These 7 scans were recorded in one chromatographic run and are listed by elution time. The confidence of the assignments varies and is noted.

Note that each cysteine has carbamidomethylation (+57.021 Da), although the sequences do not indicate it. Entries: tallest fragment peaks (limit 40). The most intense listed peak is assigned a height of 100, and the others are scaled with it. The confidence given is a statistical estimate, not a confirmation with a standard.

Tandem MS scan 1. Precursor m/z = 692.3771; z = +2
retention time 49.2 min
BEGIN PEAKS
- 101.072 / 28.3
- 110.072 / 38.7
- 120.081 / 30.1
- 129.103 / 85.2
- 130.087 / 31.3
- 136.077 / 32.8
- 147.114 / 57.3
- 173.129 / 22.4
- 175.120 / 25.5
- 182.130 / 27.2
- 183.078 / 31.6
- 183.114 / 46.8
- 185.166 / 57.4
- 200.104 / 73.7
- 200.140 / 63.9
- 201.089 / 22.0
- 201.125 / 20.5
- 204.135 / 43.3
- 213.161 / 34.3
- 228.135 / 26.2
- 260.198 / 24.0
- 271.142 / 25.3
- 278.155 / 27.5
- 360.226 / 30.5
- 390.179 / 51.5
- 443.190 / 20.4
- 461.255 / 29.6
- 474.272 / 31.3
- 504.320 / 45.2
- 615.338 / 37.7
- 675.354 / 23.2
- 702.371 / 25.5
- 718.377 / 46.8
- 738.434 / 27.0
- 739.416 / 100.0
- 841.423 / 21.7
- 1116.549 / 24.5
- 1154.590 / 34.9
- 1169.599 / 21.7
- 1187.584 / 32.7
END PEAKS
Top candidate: none found
Measured neutral mass: 1382.740 Da

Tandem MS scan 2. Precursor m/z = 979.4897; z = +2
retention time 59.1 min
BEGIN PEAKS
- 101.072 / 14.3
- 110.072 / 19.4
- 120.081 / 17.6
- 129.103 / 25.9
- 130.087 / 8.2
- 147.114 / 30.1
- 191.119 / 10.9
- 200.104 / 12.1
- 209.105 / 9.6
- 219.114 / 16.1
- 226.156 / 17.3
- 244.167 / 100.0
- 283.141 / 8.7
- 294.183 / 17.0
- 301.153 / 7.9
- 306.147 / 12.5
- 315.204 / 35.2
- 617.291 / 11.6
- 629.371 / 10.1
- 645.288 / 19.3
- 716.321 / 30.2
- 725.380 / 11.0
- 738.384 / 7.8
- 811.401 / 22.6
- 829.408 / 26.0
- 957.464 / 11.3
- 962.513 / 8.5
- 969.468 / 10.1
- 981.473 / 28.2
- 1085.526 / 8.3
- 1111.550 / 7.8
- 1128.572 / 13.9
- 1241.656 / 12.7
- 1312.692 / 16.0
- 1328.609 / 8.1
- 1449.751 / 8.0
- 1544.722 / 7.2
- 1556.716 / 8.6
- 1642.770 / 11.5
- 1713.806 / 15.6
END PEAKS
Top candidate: FASMAHAIQQQDSQVAPK with an M+1 precursor (secure, 99%)
Modified residues: none
Matched intensity: 83%
Bond coverage: 12 of 17
Measured neutral mass: 1956.965 Da (M+1 peak)
Fragment annotation:
BEGIN PEAKS
- 101.072 / 14.3 Imm-Q
- 110.072 / 19.4 Imm-H
- 120.081 / 17.6 Imm-F
- 129.103 / 25.9 y1-H2O
- 130.087 / 8.2 y1-NH3
- 147.114 / 30.1 y1
- 191.119 / 10.9 a2
- 200.104 / 12.1 unassigned
- 209.105 / 9.6 internal AH
- 219.114 / 16.1 b2
- 226.156 / 17.3 y2-H2O
- 244.167 / 100.0 y2
- 283.141 / 8.7 unassigned
- 294.183 / 17.0 unassigned
- 301.153 / 7.9 unassigned
- 306.147 / 12.5 b3
- 315.204 / 35.2 y3
- 617.291 / 11.6 a6
- 629.371 / 10.1 y6
- 645.288 / 19.3 b6
- 716.321 / 30.2 b7
- 725.380 / 11.0 y13++
- 738.384 / 7.8 unassigned
- 811.401 / 22.6 b8-H2O
- 829.408 / 26.0 b8
- 957.464 / 11.3 b9
- 962.513 / 8.5 unassigned
- 969.468 / 10.1 unassigned
- 981.473 / 28.2 unassigned
- 1085.526 / 8.3 b10
- 1111.550 / 7.8 y10-NH3
- 1128.572 / 13.9 y10
- 1241.656 / 12.7 y11
- 1312.692 / 16.0 y12
- 1328.609 / 8.1 b12
- 1449.751 / 8.0 y13
- 1544.722 / 7.2 unassigned
- 1556.716 / 8.6 unassigned
- 1642.770 / 11.5 b15
- 1713.806 / 15.6 b16
END PEAKS

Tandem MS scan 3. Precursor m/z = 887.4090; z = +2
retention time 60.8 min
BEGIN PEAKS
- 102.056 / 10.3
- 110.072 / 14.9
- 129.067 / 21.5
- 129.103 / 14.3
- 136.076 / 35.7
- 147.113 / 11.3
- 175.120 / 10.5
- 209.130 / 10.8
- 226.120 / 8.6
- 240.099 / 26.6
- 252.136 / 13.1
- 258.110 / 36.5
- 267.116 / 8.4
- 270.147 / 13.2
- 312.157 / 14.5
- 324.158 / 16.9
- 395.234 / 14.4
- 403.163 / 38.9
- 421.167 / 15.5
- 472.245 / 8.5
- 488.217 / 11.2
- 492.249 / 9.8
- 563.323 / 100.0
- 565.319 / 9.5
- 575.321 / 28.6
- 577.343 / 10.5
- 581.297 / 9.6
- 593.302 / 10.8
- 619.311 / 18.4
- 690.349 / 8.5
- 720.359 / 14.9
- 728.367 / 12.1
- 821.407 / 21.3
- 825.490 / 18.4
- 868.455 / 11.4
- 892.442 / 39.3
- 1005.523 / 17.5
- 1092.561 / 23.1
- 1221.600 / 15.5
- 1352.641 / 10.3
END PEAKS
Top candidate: EQYMESIATTGGTEQK with an M+1 precursor (secure, 99%)
Modified residues: none
Matched intensity: 47%
Bond coverage: 10 of 15
Measured neutral mass: 1772.803 Da (M+1 peak)
Fragment annotation:
BEGIN PEAKS
- 102.056 / 10.3 a1
- 110.072 / 14.9 unassigned
- 129.067 / 21.5 unassigned
- 129.103 / 14.3 y1-H2O
- 136.076 / 35.7 Imm-Y
- 147.113 / 11.3 y1
- 175.120 / 10.5 unassigned
- 209.130 / 10.8 unassigned
- 226.120 / 8.6 unassigned
- 240.099 / 26.6 b2-H2O
- 252.136 / 13.1 unassigned
- 258.110 / 36.5 b2
- 267.116 / 8.4 unassigned
- 270.147 / 13.2 unassigned
- 312.157 / 14.5 unassigned
- 324.158 / 16.9 unassigned
- 395.234 / 14.4 unassigned
- 403.163 / 38.9 b3-H2O
- 421.167 / 15.5 b3
- 472.245 / 8.5 unassigned
- 488.217 / 11.2 unassigned
- 492.249 / 9.8 unassigned
- 563.323 / 100.0 unassigned
- 565.319 / 9.5 unassigned
- 575.321 / 28.6 unassigned
- 577.343 / 10.5 unassigned
- 581.297 / 9.6 unassigned
- 593.302 / 10.8 unassigned
- 619.311 / 18.4 y6
- 690.349 / 8.5 unassigned
- 720.359 / 14.9 y7
- 728.367 / 12.1 unassigned
- 821.407 / 21.3 y8
- 825.490 / 18.4 unassigned
- 868.455 / 11.4 unassigned
- 892.442 / 39.3 y9
- 1005.523 / 17.5 y10
- 1092.561 / 23.1 y11
- 1221.600 / 15.5 y12
- 1352.641 / 10.3 y13
END PEAKS

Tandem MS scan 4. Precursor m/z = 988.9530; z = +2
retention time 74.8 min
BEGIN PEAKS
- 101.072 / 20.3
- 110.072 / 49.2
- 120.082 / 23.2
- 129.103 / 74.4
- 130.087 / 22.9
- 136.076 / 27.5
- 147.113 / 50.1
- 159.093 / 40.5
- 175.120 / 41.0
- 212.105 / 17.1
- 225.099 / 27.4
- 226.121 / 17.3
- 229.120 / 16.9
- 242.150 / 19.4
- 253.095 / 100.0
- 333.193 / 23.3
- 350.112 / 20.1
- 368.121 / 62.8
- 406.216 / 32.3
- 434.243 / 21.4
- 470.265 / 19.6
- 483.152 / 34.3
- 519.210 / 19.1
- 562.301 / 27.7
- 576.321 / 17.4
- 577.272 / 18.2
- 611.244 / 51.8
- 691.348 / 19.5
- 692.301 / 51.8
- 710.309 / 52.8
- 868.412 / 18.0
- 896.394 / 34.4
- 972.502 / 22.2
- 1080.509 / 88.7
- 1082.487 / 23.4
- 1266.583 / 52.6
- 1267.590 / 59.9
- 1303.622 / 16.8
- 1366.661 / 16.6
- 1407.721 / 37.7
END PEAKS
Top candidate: DHDDKVWPEYEQTWK with an M+1 precursor (secure, 99%)
Modified residues: none
Matched intensity: 74%
Bond coverage: 11 of 14
Measured neutral mass: 1975.891 Da (M+1 peak)
Fragment annotation:
BEGIN PEAKS
- 101.072 / 20.3 Imm-Q
- 110.072 / 49.2 Imm-H
- 120.082 / 23.2 unassigned
- 129.103 / 74.4 y1-H2O
- 130.087 / 22.9 y1-NH3
- 136.076 / 27.5 Imm-Y
- 147.113 / 50.1 y1
- 159.093 / 40.5 Imm-W
- 175.120 / 41.0 unassigned
- 212.105 / 17.1 unassigned
- 225.099 / 27.4 a2
- 226.121 / 17.3 unassigned
- 229.120 / 16.9 unassigned
- 242.150 / 19.4 unassigned
- 253.095 / 100.0 b2
- 333.193 / 23.3 y2
- 350.112 / 20.1 b3-H2O
- 368.121 / 62.8 b3
- 406.216 / 32.3 unassigned
- 434.243 / 21.4 y3
- 470.265 / 19.6 unassigned
- 483.152 / 34.3 b4
- 519.210 / 19.1 internal PEYE
- 562.301 / 27.7 y4
- 576.321 / 17.4 unassigned
- 577.272 / 18.2 unassigned
- 611.244 / 51.8 b5
- 691.348 / 19.5 y5
- 692.301 / 51.8 b6-H2O
- 710.309 / 52.8 b6
- 868.412 / 18.0 unassigned
- 896.394 / 34.4 b7
- 972.502 / 22.2 unassigned
- 1080.509 / 88.7 y8
- 1082.487 / 23.4 unassigned
- 1266.583 / 52.6 y9
- 1267.590 / 59.9 y9 M+1
- 1303.622 / 16.8 unassigned
- 1366.661 / 16.6 unassigned
- 1407.721 / 37.7 unassigned
END PEAKS

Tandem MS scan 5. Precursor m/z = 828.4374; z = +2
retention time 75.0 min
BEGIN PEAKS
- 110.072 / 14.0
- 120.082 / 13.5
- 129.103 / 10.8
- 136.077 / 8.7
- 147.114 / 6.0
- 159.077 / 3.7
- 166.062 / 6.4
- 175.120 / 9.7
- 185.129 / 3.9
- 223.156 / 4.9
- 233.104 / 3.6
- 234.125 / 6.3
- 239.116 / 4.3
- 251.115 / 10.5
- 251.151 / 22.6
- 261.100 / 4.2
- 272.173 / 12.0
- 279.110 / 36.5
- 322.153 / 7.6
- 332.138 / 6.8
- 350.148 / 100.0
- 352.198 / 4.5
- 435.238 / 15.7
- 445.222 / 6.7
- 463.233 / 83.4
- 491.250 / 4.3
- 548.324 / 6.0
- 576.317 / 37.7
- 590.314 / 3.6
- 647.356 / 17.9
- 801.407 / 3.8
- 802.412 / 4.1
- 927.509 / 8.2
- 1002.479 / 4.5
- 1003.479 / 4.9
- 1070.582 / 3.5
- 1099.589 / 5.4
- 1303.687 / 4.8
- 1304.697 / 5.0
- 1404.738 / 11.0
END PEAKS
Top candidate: LHTGFTAPYEIIHR with an M+1 precursor (uncertain, 60%)
Measured neutral mass: 1654.860 Da (M+1 peak)
Fragment annotation:
BEGIN PEAKS
- 110.072 / 14.0 Imm-H
- 120.082 / 13.5 Imm-F
- 129.103 / 10.8 unassigned
- 136.077 / 8.7 Imm-Y
- 147.114 / 6.0 unassigned
- 159.077 / 3.7 unassigned
- 166.062 / 6.4 unassigned
- 175.120 / 9.7 y1
- 185.129 / 3.9 unassigned
- 223.156 / 4.9 a2
- 233.104 / 3.6 unassigned
- 234.125 / 6.3 unassigned
- 239.116 / 4.3 unassigned
- 251.115 / 10.5 unassigned
- 251.151 / 22.6 b2
- 261.100 / 4.2 unassigned
- 272.173 / 12.0 unassigned
- 279.110 / 36.5 unassigned
- 322.153 / 7.6 unassigned
- 332.138 / 6.8 unassigned
- 350.148 / 100.0 unassigned
- 352.198 / 4.5 b3
- 435.238 / 15.7 unassigned
- 445.222 / 6.7 unassigned
- 463.233 / 83.4 unassigned
- 491.250 / 4.3 unassigned
- 548.324 / 6.0 unassigned
- 576.317 / 37.7 unassigned
- 590.314 / 3.6 unassigned
- 647.356 / 17.9 unassigned
- 801.407 / 3.8 unassigned
- 802.412 / 4.1 unassigned
- 927.509 / 8.2 y7
- 1002.479 / 4.5 unassigned
- 1003.479 / 4.9 unassigned
- 1070.582 / 3.5 unassigned
- 1099.589 / 5.4 y9
- 1303.687 / 4.8 y11
- 1304.697 / 5.0 y11 M+1
- 1404.738 / 11.0 y12
END PEAKS

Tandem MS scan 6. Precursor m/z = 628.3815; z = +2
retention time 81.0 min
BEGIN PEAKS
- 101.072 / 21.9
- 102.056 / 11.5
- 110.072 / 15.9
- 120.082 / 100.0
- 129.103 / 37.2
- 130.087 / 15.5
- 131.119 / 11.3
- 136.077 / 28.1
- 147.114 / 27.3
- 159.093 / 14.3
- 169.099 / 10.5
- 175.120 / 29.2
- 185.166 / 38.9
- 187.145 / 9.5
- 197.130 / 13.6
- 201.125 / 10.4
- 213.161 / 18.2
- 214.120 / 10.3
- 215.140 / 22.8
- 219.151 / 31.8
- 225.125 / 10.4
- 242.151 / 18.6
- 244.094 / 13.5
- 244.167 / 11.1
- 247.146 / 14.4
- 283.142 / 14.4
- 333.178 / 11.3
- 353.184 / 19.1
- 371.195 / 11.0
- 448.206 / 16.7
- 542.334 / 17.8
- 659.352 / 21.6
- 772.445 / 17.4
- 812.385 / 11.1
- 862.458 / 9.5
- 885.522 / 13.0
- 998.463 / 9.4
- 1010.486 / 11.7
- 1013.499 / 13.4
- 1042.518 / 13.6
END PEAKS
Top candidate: VNSVLSLPAVQK with an M+1 precursor (uncertain, 55%)
Measured neutral mass: 1254.748 Da (M+1 peak)
Fragment annotation:
BEGIN PEAKS
- 101.072 / 21.9 Imm-Q
- 102.056 / 11.5 unassigned
- 110.072 / 15.9 unassigned
- 120.082 / 100.0 unassigned
- 129.103 / 37.2 y1-H2O
- 130.087 / 15.5 y1-NH3
- 131.119 / 11.3 unassigned
- 136.077 / 28.1 unassigned
- 147.114 / 27.3 y1
- 159.093 / 14.3 unassigned
- 169.099 / 10.5 unassigned
- 175.120 / 29.2 unassigned
- 185.166 / 38.9 unassigned
- 187.145 / 9.5 unassigned
- 197.130 / 13.6 unassigned
- 201.125 / 10.4 unassigned
- 213.161 / 18.2 unassigned
- 214.120 / 10.3 b2
- 215.140 / 22.8 unassigned
- 219.151 / 31.8 unassigned
- 225.125 / 10.4 unassigned
- 242.151 / 18.6 unassigned
- 244.094 / 13.5 unassigned
- 244.167 / 11.1 unassigned
- 247.146 / 14.4 unassigned
- 283.142 / 14.4 b3-H2O
- 333.178 / 11.3 unassigned
- 353.184 / 19.1 unassigned
- 371.195 / 11.0 unassigned
- 448.206 / 16.7 unassigned
- 542.334 / 17.8 y5
- 659.352 / 21.6 unassigned
- 772.445 / 17.4 unassigned
- 812.385 / 11.1 unassigned
- 862.458 / 9.5 unassigned
- 885.522 / 13.0 unassigned
- 998.463 / 9.4 unassigned
- 1010.486 / 11.7 unassigned
- 1013.499 / 13.4 unassigned
- 1042.518 / 13.6 unassigned
END PEAKS

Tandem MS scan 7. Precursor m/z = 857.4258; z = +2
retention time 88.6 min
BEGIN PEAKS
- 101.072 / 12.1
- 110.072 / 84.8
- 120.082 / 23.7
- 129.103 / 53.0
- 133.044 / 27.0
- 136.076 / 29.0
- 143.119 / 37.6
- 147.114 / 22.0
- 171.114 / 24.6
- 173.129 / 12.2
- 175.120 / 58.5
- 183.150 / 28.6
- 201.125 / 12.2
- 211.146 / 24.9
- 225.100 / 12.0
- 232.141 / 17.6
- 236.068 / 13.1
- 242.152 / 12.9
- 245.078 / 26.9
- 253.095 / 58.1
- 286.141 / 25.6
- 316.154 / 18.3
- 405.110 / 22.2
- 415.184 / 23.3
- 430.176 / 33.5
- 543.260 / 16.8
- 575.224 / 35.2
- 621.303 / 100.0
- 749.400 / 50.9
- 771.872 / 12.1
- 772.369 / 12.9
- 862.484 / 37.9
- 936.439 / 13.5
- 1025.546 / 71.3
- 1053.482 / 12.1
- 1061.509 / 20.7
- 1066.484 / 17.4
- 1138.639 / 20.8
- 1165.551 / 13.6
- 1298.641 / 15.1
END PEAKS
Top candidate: GIDECIYLKPSFDR with an M+1 precursor (secure, 99%)
Modified residues: only the fixed ones
Matched intensity: 52%
Bond coverage: 9 of 13
Measured neutral mass: 1712.837 Da (M+1 peak)
Fragment annotation:
BEGIN PEAKS
- 101.072 / 12.1 unassigned
- 110.072 / 84.8 unassigned
- 120.082 / 23.7 Imm-F
- 129.103 / 53.0 unassigned
- 133.044 / 27.0 Imm-C(cam)
- 136.076 / 29.0 Imm-Y
- 143.119 / 37.6 a2
- 147.114 / 22.0 unassigned
- 171.114 / 24.6 b2
- 173.129 / 12.2 unassigned
- 175.120 / 58.5 y1
- 183.150 / 28.6 unassigned
- 201.125 / 12.2 unassigned
- 211.146 / 24.9 unassigned
- 225.100 / 12.0 unassigned
- 232.141 / 17.6 unassigned
- 236.068 / 13.1 unassigned
- 242.152 / 12.9 unassigned
- 245.078 / 26.9 internal DE
- 253.095 / 58.1 unassigned
- 286.141 / 25.6 b3
- 316.154 / 18.3 unassigned
- 405.110 / 22.2 internal DEC
- 415.184 / 23.3 b4
- 430.176 / 33.5 unassigned
- 543.260 / 16.8 unassigned
- 575.224 / 35.2 unassigned
- 621.303 / 100.0 y5
- 749.400 / 50.9 y6
- 771.872 / 12.1 y12++
- 772.369 / 12.9 y12++ M+1
- 862.484 / 37.9 y7
- 936.439 / 13.5 unassigned
- 1025.546 / 71.3 y8
- 1053.482 / 12.1 unassigned
- 1061.509 / 20.7 unassigned
- 1066.484 / 17.4 unassigned
- 1138.639 / 20.8 y9
- 1165.551 / 13.6 unassigned
- 1298.641 / 15.1 unassigned
END PEAKS

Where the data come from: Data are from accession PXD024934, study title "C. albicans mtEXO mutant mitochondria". The sample derives from Candida albicans. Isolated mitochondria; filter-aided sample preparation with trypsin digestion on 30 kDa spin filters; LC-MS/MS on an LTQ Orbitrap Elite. Experimental condition: material: isolated mitochondria; extract: FASP trypsin digest. Protease used: trypsin. Fragment spectra were generated by HCD and measured on LTQ Orbitrap Elite.